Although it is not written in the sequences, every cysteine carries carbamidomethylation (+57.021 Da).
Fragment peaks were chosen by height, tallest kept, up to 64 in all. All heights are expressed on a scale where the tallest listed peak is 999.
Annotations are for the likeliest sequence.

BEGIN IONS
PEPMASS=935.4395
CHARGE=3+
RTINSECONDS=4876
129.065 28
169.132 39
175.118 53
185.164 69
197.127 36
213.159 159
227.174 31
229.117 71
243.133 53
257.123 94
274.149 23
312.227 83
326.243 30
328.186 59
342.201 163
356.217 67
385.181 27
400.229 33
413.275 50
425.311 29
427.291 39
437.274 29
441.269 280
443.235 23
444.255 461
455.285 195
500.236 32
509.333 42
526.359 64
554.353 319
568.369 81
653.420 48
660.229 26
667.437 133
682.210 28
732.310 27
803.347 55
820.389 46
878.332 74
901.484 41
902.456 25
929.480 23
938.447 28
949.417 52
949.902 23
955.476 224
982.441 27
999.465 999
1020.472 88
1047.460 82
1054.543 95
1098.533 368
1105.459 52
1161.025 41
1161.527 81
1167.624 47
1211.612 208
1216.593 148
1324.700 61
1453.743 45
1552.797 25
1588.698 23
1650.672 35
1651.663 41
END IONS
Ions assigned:
| m/z | ion |
|---|---|
| 175.118 | y1 +R |
| 444.255 | y4 +PTA |
| 820.389 | y7 +NFD |
| 1020.472 | y9 +AE |
| 1216.593 | y11 +PV |
| 1047.460 | y19++ |
| 1161.025 | y21++ +NL |
| 129.065 | b2 +GA |
| 257.123 | b3 +Q |
| 385.181 | b4 +Q |
| 1588.698 | b15 |
| 1161.527 | y21++ isotope |
First choice: GAQQVNLPVPEGCTDPVAENFDPTAR, carrying a sodium ion in place of a proton (+21.982 Da) at an undetermined site [0.40] or something else [0.60]
Neutral mass: 2803.297 Da

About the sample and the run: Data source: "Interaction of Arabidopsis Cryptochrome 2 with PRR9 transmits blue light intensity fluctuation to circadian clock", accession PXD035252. The sample material stems from Arabidopsis thaliana. Sample details: genotype: PRR9:PRR9-GFP transgenic; material: seedlings; treatment: blue light 40 µmol m-2 s-1; time: 5 h blue light from ZT0 (ZT5); medium: MS medium with 3% sucrose; extract: GFP-Trap immunoprecipitation of PRR9-GFP, on-bead trypsin digest. The digestion used trypsin. The spectra come from Orbitrap Fusion Lumos, and fragmentation was by HCD.